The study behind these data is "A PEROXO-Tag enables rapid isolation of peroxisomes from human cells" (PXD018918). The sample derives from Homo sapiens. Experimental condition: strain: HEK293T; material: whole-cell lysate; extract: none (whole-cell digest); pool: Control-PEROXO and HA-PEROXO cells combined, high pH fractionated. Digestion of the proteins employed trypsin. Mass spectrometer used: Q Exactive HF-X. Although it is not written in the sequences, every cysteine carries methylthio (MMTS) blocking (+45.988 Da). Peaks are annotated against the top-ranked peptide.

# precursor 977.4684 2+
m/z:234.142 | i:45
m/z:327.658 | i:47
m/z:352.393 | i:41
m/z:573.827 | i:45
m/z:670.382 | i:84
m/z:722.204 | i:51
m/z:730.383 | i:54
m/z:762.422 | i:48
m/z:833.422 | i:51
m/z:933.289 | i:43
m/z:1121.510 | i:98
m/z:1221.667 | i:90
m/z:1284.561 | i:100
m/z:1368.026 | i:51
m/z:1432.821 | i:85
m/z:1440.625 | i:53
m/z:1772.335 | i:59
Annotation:
| m/z | ion |
|---|---|
| 234.142 | y2 +SK |
| 1121.510 | y10 |
| 1284.561 | y11 +Y |
| 1440.625 | y13 +GV |
| 670.382 | b7 |
Best match: AESLIGVYPEQGDCVISK - uncertain